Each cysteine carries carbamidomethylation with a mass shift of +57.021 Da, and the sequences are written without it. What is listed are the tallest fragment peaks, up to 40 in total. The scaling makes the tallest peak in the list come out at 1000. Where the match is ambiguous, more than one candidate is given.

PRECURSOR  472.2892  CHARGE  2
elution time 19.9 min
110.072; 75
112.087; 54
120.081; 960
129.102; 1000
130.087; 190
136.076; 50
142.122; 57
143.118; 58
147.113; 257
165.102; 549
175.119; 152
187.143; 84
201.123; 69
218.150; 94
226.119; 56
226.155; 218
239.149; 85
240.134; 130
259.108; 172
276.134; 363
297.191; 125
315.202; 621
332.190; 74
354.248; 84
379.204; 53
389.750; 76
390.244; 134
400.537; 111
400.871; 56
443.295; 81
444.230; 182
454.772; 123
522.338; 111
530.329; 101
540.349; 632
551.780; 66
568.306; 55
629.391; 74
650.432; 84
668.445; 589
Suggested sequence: FQKPKPAK
Estimated confidence: confident
Other contenders: nothing close
Calculated monoisotopic mass: 942.5651 Da
Error: -1.3 ppm
Observed mass: 942.564 Da
Peak annotations:
120.081  F immonium
129.102  y1-H2O
130.087  y1-NH3
147.113  y1
201.123  y2-NH3
218.150  y2
226.155  int. KP
259.108  b2-NH3
276.134  b2
297.191  y3-H2O
315.202  y3
354.248  int. KPK
390.244  y7-NH3 2+
443.295  y4
540.349  y5
668.445  y6

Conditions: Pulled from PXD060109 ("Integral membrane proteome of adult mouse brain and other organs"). Organism of origin: Mus musculus. Digestion: trypsin.